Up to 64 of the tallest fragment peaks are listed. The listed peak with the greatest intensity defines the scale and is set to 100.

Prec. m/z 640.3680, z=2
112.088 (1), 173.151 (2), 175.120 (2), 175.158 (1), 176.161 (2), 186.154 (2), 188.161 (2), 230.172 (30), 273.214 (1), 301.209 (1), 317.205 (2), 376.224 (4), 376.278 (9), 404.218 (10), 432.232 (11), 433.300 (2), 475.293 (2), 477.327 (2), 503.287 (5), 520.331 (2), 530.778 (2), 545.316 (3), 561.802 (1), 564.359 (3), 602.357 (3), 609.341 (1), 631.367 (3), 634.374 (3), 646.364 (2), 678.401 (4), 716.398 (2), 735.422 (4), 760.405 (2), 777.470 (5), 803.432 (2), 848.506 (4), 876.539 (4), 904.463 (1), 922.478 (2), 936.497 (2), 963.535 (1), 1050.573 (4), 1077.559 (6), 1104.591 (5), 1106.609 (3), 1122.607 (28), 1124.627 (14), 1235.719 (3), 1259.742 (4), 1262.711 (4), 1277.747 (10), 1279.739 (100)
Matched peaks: y1 +K[TMT6plex] (376.278); y2 +G (433.300); y3 +S (520.331); y4 +N (634.374); y5 +T (735.422); y6 +L (848.506); y7 +D (963.535); b1 +[TMT6plex]-S (317.205); b2 +D (432.232); b3 +L (545.316); b4 +T (646.364); b5 +N (760.405); b7 +SG (904.463); p-H2O^2 (631.367); p (1279.739); tag ion (230.172)
Candidate: [TMT6plex]-SDLTNSGK[TMT6plex]
Assignment confidence: good, 90%
PTMs: a TMT 6/10/11-plex tag on the N-terminus and a TMT 6/10/11-plex tag on K8
Calculated mass: 1278.7185 Da
Share of listed intensity explained: 54%
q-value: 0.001
Protein match: Uncharacterized protein (H16_A1359, Q0KBX4)
Residues: 68-75
Organism: Cupriavidus necator
Stretches of unproven order: none

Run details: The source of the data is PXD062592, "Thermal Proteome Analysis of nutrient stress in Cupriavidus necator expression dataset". Taxon: Cupriavidus necator H16. Recorded for this sample: strain: H16; material: cells. The peptides result from digestion with trypsin. Instrument used: Q Exactive. Multiply charged fragments may be listed at their singly charged m/z, since the data were charge-deconvoluted.